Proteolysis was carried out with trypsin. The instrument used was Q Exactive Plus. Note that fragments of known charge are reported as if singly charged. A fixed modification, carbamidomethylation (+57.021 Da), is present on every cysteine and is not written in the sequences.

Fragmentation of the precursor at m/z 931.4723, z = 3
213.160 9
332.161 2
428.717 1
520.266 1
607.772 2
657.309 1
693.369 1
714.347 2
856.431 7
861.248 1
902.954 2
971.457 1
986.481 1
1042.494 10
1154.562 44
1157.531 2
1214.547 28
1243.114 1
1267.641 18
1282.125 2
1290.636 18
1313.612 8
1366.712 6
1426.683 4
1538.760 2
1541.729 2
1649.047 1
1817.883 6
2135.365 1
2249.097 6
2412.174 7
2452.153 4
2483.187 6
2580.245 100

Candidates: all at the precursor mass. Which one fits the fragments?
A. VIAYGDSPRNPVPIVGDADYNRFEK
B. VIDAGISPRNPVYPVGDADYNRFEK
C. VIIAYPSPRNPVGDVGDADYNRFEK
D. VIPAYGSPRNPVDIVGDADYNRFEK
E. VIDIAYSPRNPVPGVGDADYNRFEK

D, i.e. VIPAYGSPRNPVDIVGDADYNRFEK. Match counts for b and y ions: 15 for A, 13 for B, 13 for C, 19 for D and 13 for E.

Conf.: confident, 99%
Annotation: y5 = 693.369; y6 = 856.431; y6^2+ = 428.717; y7 = 971.457; y8 = 1042.494; y9 = 1157.531; y10 = 1214.547; y10^2+ = 607.772; y11 = 1313.612; y11^2+ = 657.309; y12 = 1426.683; y13 = 1541.729; y20 = 2249.097; y21 = 2412.174; y22 = 2483.187; y23 = 2580.245; y23^2+ = 1290.636; b2 = 213.160; b13 = 1366.712; y23-NH3^2+ = 1282.125; internal-PAY = 332.161